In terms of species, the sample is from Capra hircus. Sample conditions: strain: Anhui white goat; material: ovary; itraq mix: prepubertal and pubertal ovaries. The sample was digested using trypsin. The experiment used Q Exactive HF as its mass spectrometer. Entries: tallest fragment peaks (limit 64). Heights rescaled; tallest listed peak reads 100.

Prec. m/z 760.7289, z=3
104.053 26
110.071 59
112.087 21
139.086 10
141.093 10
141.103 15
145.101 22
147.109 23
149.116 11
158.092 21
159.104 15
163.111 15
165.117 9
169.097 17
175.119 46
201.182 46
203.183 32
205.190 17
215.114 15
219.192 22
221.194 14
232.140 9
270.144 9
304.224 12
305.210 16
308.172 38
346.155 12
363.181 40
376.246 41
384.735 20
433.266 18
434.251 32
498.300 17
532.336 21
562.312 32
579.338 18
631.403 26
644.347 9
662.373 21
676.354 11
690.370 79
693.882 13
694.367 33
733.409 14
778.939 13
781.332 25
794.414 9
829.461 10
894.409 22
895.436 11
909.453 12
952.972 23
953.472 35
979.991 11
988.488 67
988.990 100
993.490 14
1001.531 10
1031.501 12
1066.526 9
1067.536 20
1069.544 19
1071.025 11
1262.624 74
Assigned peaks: 175.119 -> y(1) +R; 232.140 -> y(2) +G; 363.181 -> y(3) +M; 781.332 -> y(7); 894.409 -> y(8) +L; 993.490 -> y(9) +V; 1262.624 -> y(12) +PAT; 909.453 -> y(18)²⁺; 952.972 -> y(19)²⁺ +S; 376.246 -> b(1) +[iTRAQ8plex]-A; 694.367 -> b(5); 644.347 -> b(11)²⁺; 693.882 -> b(12)²⁺ +V; 778.939 -> b(14)²⁺ +LG; 829.461 -> b(15)²⁺ +T; 158.092 -> y(1)-NH3; 215.114 -> y(2)-NH3; 346.155 -> y(3)-NH3; 676.354 -> b(5)-H2O; 1001.531 -> b(8)-NH3; 270.144 -> int(PAT); 104.053 -> Imm-M; 112.087 -> Imm-R-NH3; 953.472 -> y(19)²⁺ iso1
Putative peptide: [iTRAQ8plex]-ASSGSPARPATVLGTMEMGR
Match confidence: confident
Monoisotopic mass: 2279.1669 Da
Bond coverage: 12 of 19
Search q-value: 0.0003
Source protein: NADP-dependent oxidoreductase domain-containing protein (LOC102170282, A0A452ELZ3)
Protein positions: 39-58
Species: Capra hircus
Observed mass: 2279.165 Da
Stretches of unproven order: S3-S5, P6-R8, P9-T11, M16-E17